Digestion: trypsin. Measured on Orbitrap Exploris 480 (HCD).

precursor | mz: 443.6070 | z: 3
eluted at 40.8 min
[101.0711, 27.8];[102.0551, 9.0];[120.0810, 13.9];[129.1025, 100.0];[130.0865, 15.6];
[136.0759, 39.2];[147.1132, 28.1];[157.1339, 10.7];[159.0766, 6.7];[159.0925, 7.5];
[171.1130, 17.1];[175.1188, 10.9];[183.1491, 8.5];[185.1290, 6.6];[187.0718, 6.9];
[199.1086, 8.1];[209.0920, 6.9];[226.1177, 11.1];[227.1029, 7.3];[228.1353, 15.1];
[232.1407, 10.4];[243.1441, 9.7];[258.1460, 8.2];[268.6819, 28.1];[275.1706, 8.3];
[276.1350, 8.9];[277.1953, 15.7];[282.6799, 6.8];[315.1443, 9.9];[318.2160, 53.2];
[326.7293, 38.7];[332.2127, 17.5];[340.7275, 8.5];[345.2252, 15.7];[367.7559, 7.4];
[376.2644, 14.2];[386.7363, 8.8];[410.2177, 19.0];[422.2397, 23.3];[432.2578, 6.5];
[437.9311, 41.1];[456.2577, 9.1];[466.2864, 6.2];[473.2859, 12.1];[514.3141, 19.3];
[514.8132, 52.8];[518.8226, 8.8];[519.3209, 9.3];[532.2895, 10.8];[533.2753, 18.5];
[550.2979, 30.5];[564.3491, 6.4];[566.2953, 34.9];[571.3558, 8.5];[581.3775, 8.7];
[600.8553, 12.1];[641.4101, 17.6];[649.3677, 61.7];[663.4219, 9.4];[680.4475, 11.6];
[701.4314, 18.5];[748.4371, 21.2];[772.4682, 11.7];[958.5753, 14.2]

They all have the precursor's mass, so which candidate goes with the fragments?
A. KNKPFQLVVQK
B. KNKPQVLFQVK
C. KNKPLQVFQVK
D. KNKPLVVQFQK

Option D. Matched fragment ions of the b and y series: 5 for A, 4 for B, 6 for C and 12 for D.

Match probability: 0.99
Interpreted peaks: 101.0711 -> imm. Q, 120.0810 -> imm. F, 129.1025 -> y1-H2O, 130.0865 -> y1-NH3, 147.1132 -> y1, 226.1177 -> b2-NH3, 243.1441 -> b2, 258.1460 -> y2-NH3, 275.1706 -> y2, 282.6799 -> b5-NH3 2+, 332.2127 -> b6-NH3 2+, 340.7275 -> b6 2+, 422.2397 -> y3, 437.9311 -> precursor-NH3 3+, 518.8226 -> b9-H2O 2+, 519.3209 -> b9-H2O 2+ M+1, 532.2895 -> y4-H2O, 533.2753 -> y4-NH3, 550.2979 -> y4, 564.3491 -> b5-NH3, 581.3775 -> b5, 600.8553 -> y10 2+, 649.3677 -> y5, 663.4219 -> b6-NH3, 680.4475 -> b6, 748.4371 -> y6, 958.5753 -> y8